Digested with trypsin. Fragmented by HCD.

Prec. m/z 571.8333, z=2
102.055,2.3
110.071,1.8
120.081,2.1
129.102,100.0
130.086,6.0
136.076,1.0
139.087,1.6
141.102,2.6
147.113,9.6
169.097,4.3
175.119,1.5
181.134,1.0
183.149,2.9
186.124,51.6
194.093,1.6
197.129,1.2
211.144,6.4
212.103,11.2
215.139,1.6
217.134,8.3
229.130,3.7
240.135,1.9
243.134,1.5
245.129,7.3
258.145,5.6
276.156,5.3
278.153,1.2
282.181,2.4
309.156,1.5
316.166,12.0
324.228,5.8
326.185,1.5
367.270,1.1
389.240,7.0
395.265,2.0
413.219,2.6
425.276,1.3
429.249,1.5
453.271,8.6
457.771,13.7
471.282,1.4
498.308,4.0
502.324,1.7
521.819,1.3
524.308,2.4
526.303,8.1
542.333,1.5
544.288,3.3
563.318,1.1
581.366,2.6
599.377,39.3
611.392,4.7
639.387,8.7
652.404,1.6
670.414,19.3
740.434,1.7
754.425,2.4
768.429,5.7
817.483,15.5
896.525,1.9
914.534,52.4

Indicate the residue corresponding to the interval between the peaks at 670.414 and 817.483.
gap=147.069; residue=phenylalanine (F); residue mass=147.068

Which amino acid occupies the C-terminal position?
Lysine, written K.

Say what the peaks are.
147.11 y1 +K
276.16 y2 +E
389.24 y3 +L
502.32 y4 +L
599.38 y5 +P
670.41 y6 +A
817.48 y7 +F
914.53 y8 +P
457.77 y8++
521.82 y9++ +K
229.13 b2 +[+43.0058]-GK
326.19 b3 +P
544.29 b5 +FA
754.43 b7 +PL
129.10 y1-H2O
130.09 y1-NH3
258.15 y2-H2O
581.37 y5-H2O
652.40 y6-H2O
896.53 y8-H2O
212.10 b2-NH3
309.16 b3-NH3
563.32 parent-NH3++
141.10 internal-AP-CO
169.10 internal-AP
183.15 internal-PL-CO
211.14 internal-PL
215.14 internal-LE-CO
217.13 internal-PF-CO
243.13 internal-LE
245.13 internal-PF
282.18 internal-APL
316.17 internal-PFA
324.23 internal-PLL
395.27 internal-APLL
413.22 internal-PFAP
429.25 internal-FAPL
453.27 internal-PLLE
526.30 internal-PFAPL
639.39 internal-PFAPLL
102.06 imm. E
120.08 imm. F

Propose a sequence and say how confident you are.
#1 [+43.0058]-GKPFAPLLEK (85%)

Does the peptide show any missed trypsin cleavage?
Missed sites: 0.